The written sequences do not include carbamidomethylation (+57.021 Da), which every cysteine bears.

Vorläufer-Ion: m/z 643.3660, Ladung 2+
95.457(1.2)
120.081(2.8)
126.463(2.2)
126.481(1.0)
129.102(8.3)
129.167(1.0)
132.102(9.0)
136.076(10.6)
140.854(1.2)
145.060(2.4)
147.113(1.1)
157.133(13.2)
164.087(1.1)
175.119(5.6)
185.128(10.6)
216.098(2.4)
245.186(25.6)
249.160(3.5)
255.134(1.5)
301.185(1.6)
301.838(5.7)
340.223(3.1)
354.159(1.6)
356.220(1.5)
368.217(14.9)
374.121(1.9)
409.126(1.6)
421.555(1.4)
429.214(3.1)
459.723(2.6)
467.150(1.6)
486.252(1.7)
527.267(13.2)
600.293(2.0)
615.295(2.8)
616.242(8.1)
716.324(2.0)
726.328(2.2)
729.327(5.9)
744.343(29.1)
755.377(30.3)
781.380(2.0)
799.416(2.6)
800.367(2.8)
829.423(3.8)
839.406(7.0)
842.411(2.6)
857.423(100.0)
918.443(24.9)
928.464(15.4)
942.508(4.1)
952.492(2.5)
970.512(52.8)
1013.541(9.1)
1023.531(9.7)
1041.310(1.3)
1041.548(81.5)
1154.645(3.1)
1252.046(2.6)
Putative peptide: KIEDEEILAIL
How sure: 0.99
Formula: C58H100N12O20
Calculated mass: 1284.7177 Da
Mass error: -0.2 ppm
Intensity explained: 63%
Cleavages seen: 7 of 10
From protein: Curved DNA-binding protein (SMACR_01860, A0A8S8ZYR5)
Residues: 370-380
Species: Sordaria macrospora
Specificity: one end was not made by the enzyme
Peaks accounted for: y1 (132.102) | int. LA-CO (157.133) | int. LA (185.128) | y2 (245.186) | int. EIL (356.220) | int. EDE (374.121) | b7++ (429.214) | b4 (486.252) | b5 (615.295) | b6-H2O (726.328) | b6 (744.343) | b7-H2O (839.406) | b7 (857.423) | b8-H2O (952.492) | b8 (970.512) | b9-H2O (1023.531) | b9 (1041.548) | b10 (1154.645)

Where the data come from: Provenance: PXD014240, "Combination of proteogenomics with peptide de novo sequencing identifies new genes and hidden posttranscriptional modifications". Sample species: Sordaria macrospora. Proteins were digested with trypsin.